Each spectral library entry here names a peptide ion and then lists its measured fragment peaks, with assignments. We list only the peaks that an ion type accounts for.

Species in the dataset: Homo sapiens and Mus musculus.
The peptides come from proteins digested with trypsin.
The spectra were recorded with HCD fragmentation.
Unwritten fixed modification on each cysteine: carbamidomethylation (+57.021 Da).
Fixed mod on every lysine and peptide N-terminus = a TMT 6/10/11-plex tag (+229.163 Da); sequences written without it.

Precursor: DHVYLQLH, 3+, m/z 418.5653
110.071	49 = immonium H
136.076	38 = immonium Y
156.077	76 = y1+
214.155	4 = internal-LQ-CO
230.170	24 = intact tag
232.626	2 = b2-H2O++
235.144	5 = internal-VY-CO
241.631	18 = b2++
242.150	12 = internal-LQ
251.150	7 = y2-H2O+
263.139	3 = internal-VY
269.161	23 = y2+
291.165	9 = b3++
345.197	83 = b1+
355.235	2 = internal-LQL
372.697	7 = b4++
379.209	4 = y3-H2O+
380.193	10 = y3-NH3+
397.219	3 = y3+
405.213	11 = internal-YLQ
454.260	38 = a2+
464.244	6 = b2-H2O+
482.255	100 = b2+
492.291	4 = y4-H2O+
510.302	6 = y4+
553.328	6 = a3+
581.323	26 = b3+
673.361	2 = y5+
716.391	2 = a4+
744.385	9 = b4+
857.465	2 = b5+
Reliability: confident